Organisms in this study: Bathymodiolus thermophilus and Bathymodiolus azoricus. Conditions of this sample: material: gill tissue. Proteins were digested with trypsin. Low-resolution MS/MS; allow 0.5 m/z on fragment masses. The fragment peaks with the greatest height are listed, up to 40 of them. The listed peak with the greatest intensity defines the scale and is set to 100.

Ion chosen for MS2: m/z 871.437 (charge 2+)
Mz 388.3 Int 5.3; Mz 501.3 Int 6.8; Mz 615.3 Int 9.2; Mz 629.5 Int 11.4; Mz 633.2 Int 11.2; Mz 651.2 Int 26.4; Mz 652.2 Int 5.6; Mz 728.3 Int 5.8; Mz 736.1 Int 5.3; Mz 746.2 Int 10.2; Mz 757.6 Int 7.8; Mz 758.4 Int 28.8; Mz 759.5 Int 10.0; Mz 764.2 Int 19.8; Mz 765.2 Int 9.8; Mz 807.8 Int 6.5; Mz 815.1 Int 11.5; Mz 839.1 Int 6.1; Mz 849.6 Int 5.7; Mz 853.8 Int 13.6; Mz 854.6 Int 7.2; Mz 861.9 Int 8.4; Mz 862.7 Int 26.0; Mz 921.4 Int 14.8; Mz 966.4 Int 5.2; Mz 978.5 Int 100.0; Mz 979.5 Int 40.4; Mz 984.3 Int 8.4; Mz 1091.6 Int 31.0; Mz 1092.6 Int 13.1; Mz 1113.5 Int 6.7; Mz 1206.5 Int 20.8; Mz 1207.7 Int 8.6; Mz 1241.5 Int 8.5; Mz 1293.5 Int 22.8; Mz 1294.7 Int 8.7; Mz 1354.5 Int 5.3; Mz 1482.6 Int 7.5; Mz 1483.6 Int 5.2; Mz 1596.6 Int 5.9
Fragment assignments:
* 388.3 = y3
* 501.3 = y4
* 629.5 = y5
* 633.2 = b6-H2O
* 651.2 = b6
* 652.2 = b6 isotope
* 746.2 = b7-H2O
* 757.6 = y13 2+
* 758.4 = y6
* 759.5 = y6 isotope
* 764.2 = b7
* 765.2 = b7 isotope
* 815.1 = y14 2+
* 862.7 = p-H2O 2+
* 921.4 = y7
* 966.4 = b9-H2O
* 978.5 = y8
* 979.5 = y8 isotope
* 984.3 = b9
* 1091.6 = y9
* 1092.6 = y9 isotope
* 1113.5 = b10
* 1206.5 = y10
* 1207.7 = y10 isotope
* 1241.5 = b11
* 1293.5 = y11
* 1294.7 = y11 isotope
* 1354.5 = b12
* 1482.6 = b13
* 1483.6 = b13 isotope
Rank 1: LN[Deamidated]GYSDIGYEQLQIK
Match confidence: high
PTMs: deamidation on N2
Molecular formula: C78H120N18O27
Backbone bonds with an ion: 12 of 14
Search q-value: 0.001
Order not shown by the fragments: G3-Y4, I14-K15